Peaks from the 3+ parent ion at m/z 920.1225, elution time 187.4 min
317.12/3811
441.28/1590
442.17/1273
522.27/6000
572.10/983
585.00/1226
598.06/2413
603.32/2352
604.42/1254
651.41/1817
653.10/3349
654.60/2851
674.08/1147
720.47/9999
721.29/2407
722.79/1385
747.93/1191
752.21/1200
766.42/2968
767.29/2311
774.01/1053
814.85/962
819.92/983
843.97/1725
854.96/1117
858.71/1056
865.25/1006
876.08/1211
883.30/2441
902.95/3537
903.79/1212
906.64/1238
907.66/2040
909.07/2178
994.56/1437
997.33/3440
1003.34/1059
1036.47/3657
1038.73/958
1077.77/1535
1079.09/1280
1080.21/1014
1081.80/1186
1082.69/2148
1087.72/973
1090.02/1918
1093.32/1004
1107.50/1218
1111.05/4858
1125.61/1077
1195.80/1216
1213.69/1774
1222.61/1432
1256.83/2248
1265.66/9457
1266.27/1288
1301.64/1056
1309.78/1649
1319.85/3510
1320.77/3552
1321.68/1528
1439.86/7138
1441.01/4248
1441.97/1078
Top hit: [TMT6plex]-LVYFVDDLNMPEVDIYGTQSPN
Match confidence: 90%
Also possible: none in contention
Chemical formula: C122[13C]4H189N26[15N]O40S
Calculated mass: 2757.3410 Da
Error: +1.7 ppm
Cleavages seen: 6 of 21
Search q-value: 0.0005
Protein: Dynein heavy chain 17 (PAPYR_7802, A0ABQ8UEL3)
Location: 2746-2767
Organism: Paratrimastix pyriformis
Precursor neutral mass: 2757.346 Da
Termini: one end was not made by the enzyme
Order not shown by the fragments: L1-M10, E12-V13, D14-I15, G17-Q19, S20-N22
Marked peaks:
317.12/3811 y3
441.28/1590 unassigned
442.17/1273 unassigned
522.27/6000 unassigned
572.10/983 unassigned
585.00/1226 unassigned
598.06/2413 unassigned
603.32/2352 y6
604.42/1254 unassigned
651.41/1817 unassigned
653.10/3349 unassigned
654.60/2851 unassigned
674.08/1147 unassigned
720.47/9999 b10^2
721.29/2407 unassigned
722.79/1385 unassigned
747.93/1191 unassigned
752.21/1200 unassigned
766.42/2968 y7
767.29/2311 unassigned
774.01/1053 unassigned
814.85/962 unassigned
819.92/983 unassigned
843.97/1725 unassigned
854.96/1117 unassigned
858.71/1056 unassigned
865.25/1006 unassigned
876.08/1211 unassigned
883.30/2441 b13^2
902.95/3537 unassigned
903.79/1212 unassigned
906.64/1238 unassigned
907.66/2040 unassigned
909.07/2178 unassigned
994.56/1437 y9
997.33/3440 b15^2
1003.34/1059 unassigned
1036.47/3657 unassigned
1038.73/958 unassigned
1077.77/1535 unassigned
1079.09/1280 unassigned
1080.21/1014 unassigned
1081.80/1186 unassigned
1082.69/2148 unassigned
1087.72/973 unassigned
1090.02/1918 unassigned
1093.32/1004 unassigned
1107.50/1218 unassigned
1111.05/4858 unassigned
1125.61/1077 unassigned
1195.80/1216 unassigned
1213.69/1774 unassigned
1222.61/1432 y11
1256.83/2248 unassigned
1265.66/9457 unassigned
1266.27/1288 unassigned
1301.64/1056 y12-H2O
1309.78/1649 unassigned
1319.85/3510 y12
1320.77/3552 y12 13C
1321.68/1528 unassigned
1439.86/7138 b10
1441.01/4248 b10 13C
1441.97/1078 unassigned

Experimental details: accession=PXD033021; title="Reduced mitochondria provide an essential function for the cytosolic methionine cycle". The material is from Paratrimastix pyriformis. Sample details: material: cells; tmt channels: differential centrifugation subcellular fractions (LOPIT). Enzyme: trypsin. Precursors were fragmented using CID; instrument: Orbitrap Fusion. The fragment scans are low resolution (about ±0.5 m/z).